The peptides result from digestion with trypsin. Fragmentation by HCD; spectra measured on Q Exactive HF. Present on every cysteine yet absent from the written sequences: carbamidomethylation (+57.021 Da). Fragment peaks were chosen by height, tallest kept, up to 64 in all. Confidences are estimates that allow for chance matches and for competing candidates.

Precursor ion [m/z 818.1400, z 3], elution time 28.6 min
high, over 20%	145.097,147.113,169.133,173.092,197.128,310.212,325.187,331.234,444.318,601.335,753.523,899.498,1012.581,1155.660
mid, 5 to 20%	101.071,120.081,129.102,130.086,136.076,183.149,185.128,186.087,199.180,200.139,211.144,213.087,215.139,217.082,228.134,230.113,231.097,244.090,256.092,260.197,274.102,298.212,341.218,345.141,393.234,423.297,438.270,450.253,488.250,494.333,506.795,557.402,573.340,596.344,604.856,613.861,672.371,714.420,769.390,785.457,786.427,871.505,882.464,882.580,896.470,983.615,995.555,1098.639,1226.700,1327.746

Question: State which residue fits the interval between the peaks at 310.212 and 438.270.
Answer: The match is glutamine (Q): gap 128.058, residue mass 128.059.

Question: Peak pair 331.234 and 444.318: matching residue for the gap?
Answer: The separation is 113.084, consistent with leucine or isoleucine (L/I) at residue mass 113.084.

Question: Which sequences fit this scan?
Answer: IPVQYLANLLTAGDTEPVLLALK
P(correct): 0.99

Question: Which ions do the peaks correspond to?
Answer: immonium Q (101.071), y1-H2O (129.102), y1-NH3 (130.086), immonium Y (136.076), internal TA-CO (145.097), y1 (147.113), internal PV-CO (169.133), internal TA (173.092), a2 (183.149), internal LA (185.128), internal AN (186.087), internal PV (197.128), internal VQ-CO (200.139), b2 (211.144), internal TE-H2O (213.087), internal LT (215.139), internal DT (217.082), internal VQ (228.134), internal TAG (230.113), internal TE (231.097), internal AGD (244.090), internal GDT-H2O (256.092), y2 (260.197), internal GDT (274.102), internal LLA (298.212), b3 (310.212), internal PVQ (325.187), y3 (331.234), internal NLL (341.218), internal TAGD (345.141), internal PVLL (423.297), b4 (438.270), y4 (444.318), internal PVQY (488.250), internal PVLLA (494.333), y5 (557.402), a5 (573.340), b5 (601.335), internal PVQYLA (672.371), b6 (714.420), y7 (753.523), b7 (785.457), a8 (871.505), b8-NH3 (882.464), b8 (899.498), y9 (983.615), b9-NH3 (995.555), b9 (1012.581), y10 (1098.639), y11 (1155.660), parent++ (1226.700), y13 (1327.746)

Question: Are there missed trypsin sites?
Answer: There are none.